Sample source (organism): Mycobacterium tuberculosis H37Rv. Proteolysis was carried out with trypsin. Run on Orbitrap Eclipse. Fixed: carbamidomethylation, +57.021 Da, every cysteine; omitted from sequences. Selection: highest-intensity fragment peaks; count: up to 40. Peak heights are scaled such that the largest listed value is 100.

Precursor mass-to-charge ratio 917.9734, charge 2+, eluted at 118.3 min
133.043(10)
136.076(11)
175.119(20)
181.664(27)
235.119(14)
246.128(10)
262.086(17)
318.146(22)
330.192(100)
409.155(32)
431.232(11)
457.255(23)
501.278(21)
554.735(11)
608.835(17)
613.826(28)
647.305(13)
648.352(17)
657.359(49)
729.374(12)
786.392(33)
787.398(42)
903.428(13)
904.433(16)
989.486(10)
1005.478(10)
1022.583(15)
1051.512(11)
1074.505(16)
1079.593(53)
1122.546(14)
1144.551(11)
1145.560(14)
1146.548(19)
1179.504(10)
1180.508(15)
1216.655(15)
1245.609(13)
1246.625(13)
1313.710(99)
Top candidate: TFCIPHGGGGPGVGPVAVR
Posterior probability: 0.90
Formula: C81H127N25O22S
Calculated monoisotopic mass: 1833.9308 Da
Precursor error: +0.8 ppm
Bond coverage: 6 of 18
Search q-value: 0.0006
Organism: Mycobacterium tuberculosis
Measured neutral mass: 1833.932 Da
Identified fragments: 133.043 imm(C(cam)), 175.119 y1, 409.155 b3, 608.835 y14++, 657.359 y15++, 1022.583 y12, 1079.593 y13, 1216.655 y14, 1313.710 y15